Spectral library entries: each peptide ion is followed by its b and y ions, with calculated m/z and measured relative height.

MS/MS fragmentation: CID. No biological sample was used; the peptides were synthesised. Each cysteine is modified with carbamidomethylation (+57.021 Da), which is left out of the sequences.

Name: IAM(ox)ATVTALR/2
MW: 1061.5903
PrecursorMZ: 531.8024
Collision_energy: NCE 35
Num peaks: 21
175.119 35 y1
185.128 31 b2
280.182 4 y5²⁺
288.203 20 y2
332.164 18 b3
359.240 22 y3
366.224 14 y7²⁺
403.201 31 b4
439.742 100 y8²⁺
460.288 69 y4
475.260 59 y9²⁺
504.249 82 b5
559.356 41 y5
603.317 14 b6
660.404 53 y6
704.365 10 b7
731.441 73 y7
775.402 8 b8
878.476 27 y8
888.486 39 b9
949.514 6 y9

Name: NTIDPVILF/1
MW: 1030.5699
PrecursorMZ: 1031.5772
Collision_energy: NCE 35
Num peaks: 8
329.182 1 b3
444.209 3 b4
588.376 26 y5
640.330 18 b6
703.403 9 y6
753.414 83 b7
816.487 2 y7
866.498 100 b8

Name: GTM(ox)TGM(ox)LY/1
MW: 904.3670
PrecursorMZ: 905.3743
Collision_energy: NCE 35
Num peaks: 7
306.112 5 b3
442.201 11 y3
499.222 8 y4
600.270 43 y5
611.216 35 b6
724.300 100 b7
747.305 41 y6

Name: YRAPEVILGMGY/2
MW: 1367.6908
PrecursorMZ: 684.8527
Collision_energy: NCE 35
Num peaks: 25
239.103 26 y2
320.172 6 b2
358.690 6 b6²⁺
370.143 15 y3
391.209 11 b3
415.232 3 b7²⁺
427.165 27 y4
488.262 2 b4
500.285 37 b9²⁺
540.249 67 y5
565.805 95 b10²⁺
594.316 98 b11²⁺
603.321 5 y11²⁺
617.304 11 b5
653.333 38 y6
716.373 38 b6
752.401 5 y7
829.457 91 b7
881.444 1 y8
942.541 100 b8
978.496 8 y9
999.562 40 b9
1049.534 9 y10
1130.603 34 b10
1187.624 11 b11

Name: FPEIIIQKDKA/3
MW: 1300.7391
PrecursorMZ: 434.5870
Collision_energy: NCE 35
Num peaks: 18
218.150 4 y2
245.128 8 b2
333.177 4 y3
351.711 6 y6²⁺
374.171 4 b3
408.253 6 y7²⁺
461.272 8 y4
464.795 11 y8²⁺
487.255 4 b4
529.316 51 y9²⁺
542.805 9 b9²⁺
577.843 100 y10²⁺
589.330 6 y5
600.339 8 b5
606.853 6 b10²⁺
702.414 6 y6
713.423 4 b6
815.499 4 y7

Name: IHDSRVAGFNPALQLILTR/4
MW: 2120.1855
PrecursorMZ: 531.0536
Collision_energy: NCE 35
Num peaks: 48
175.119 4 y1
183.592 2 b3²⁺
227.108 3 b4²⁺
251.150 6 b2
276.167 18 y2
305.159 2 b5²⁺
308.213 5 y5²⁺
354.693 1 b6²⁺
366.177 2 b3
366.521 3 b10³⁺
372.242 10 y6²⁺
389.251 38 y3
390.212 11 b7²⁺
398.872 12 b11³⁺
418.722 8 b8²⁺
422.551 44 b12³⁺
428.784 12 y7²⁺
453.209 9 b4
460.246 79 b13³⁺
464.303 5 y8²⁺
492.257 8 b9²⁺
502.335 78 y4
512.829 47 y9²⁺
540.627 72 b15³⁺
549.278 35 b10²⁺
569.851 3 y10²⁺
578.321 64 b16³⁺
586.012 1 y16³⁺
597.804 4 b11²⁺
609.310 7 b5
615.419 49 y5
624.355 7 y17³⁺
633.323 96 b12²⁺
643.385 5 y11²⁺
649.699 22 b18³⁺
670.041 13 y18³⁺
689.865 38 b13²⁺
707.414 3 y13²⁺
708.379 4 b6
743.477 21 y6
753.894 100 b14²⁺
756.948 2 y14²⁺
810.436 29 b15²⁺
834.999 2 y15²⁺
836.437 2 b8
856.561 10 y7
866.978 6 b16²⁺
983.506 1 b9

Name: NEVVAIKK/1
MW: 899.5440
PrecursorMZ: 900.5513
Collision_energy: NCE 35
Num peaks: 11
275.208 7 y2
343.161 49 b3
388.292 19 y3
442.230 28 b4
459.329 28 y4
513.267 100 b5
558.397 20 y5
626.351 65 b6
657.466 27 y6
754.446 8 b7
786.508 4 y7

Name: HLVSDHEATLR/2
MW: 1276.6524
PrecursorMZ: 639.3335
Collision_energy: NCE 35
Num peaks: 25
251.150 36 b2
276.642 1 b5²⁺
288.203 2 y2
345.172 2 b6²⁺
350.219 8 b3
363.698 8 y6²⁺
389.251 2 y3
421.212 1 y7²⁺
437.251 2 b4
460.288 9 y4
464.728 4 y8²⁺
514.262 9 y9²⁺
552.278 26 b5
570.804 39 y10²⁺
589.330 8 y5
689.337 3 b6
726.389 36 y6
818.379 7 b7
841.416 8 y7
889.416 3 b8
928.448 47 y8
990.464 3 b9
1027.517 100 y9
1103.548 8 b10
1140.601 7 y10

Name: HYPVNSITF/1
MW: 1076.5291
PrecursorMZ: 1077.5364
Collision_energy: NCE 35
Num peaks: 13
301.130 1 b2
380.218 15 y3
398.182 15 b3
467.250 2 y4
497.251 7 b4
581.293 3 y5
611.294 9 b5
680.361 6 y6
698.326 9 b6
777.414 100 y7
811.410 41 b7
912.457 45 b8
940.477 42 y8